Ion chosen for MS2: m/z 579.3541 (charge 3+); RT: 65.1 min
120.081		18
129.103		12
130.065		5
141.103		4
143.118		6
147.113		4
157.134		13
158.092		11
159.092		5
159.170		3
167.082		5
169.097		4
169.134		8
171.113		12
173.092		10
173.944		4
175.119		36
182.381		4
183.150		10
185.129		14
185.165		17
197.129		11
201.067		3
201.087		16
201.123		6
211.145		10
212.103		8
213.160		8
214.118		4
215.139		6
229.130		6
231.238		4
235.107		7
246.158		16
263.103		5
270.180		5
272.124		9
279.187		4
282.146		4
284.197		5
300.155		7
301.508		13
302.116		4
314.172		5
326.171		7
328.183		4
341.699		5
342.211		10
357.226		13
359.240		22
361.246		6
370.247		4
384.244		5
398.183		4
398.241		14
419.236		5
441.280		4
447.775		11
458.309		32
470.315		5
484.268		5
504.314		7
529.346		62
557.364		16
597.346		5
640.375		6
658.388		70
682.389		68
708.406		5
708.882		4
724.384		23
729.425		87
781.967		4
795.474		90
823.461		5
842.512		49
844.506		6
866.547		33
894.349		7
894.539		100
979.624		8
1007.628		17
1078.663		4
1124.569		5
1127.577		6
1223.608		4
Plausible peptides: {"VTRPLDLVLAEAVLAR": "confident, 99%"}
PTMs: none
Monoisotopic mass: 1735.0356 Da
Precursor mass error: +2.8 ppm
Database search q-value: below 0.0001
Protein: 2-C-methyl-D-erythritol 4-phosphate cytidylyltransferase (ispD, A0ABY6I7I3)
Residues: 223-238
Species: Streptomyces peucetius
Neutral mass: 1735.040 Da
Ions assigned: int AV-CO (143.118), int LA-CO (157.134), y1-NH3 (158.092), int AV (171.113), int AE-CO (173.092), y1 (175.119), int PL-CO (183.150), int LA (185.129), int LV-CO (185.165), int AE (201.087), b2 (201.123), int PL (211.145), int LV (213.160), y2-NH3 (229.130), y2 (246.158), int AEA (272.124), int EAV-H2O (282.146), int VLA (284.197), int EAV (300.155), int LAE (314.172), int PLD (326.171), b6 2+ (341.699), y3-NH3 (342.211), b3 (357.226), y3 (359.240), b7 2+ (398.241), y4-NH3 (441.280), b8 2+ (447.775), y4 (458.309), b9 2+ (504.314), y5 (529.346), y6-H2O (640.375), y6 (658.388), b6 (682.389), y7 (729.425), b7 (795.474), y8 (842.512), a8 (866.547), b8 (894.539), b9 (1007.628), b10 (1078.663)

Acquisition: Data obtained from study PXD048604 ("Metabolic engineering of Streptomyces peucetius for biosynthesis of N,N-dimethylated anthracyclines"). The origin of the sample is Streptomyces peucetius subsp. caesius. The protein sample was treated with trypsin for digestion. The fragmentation method was HCD, and the measurements were made on Q Exactive HF.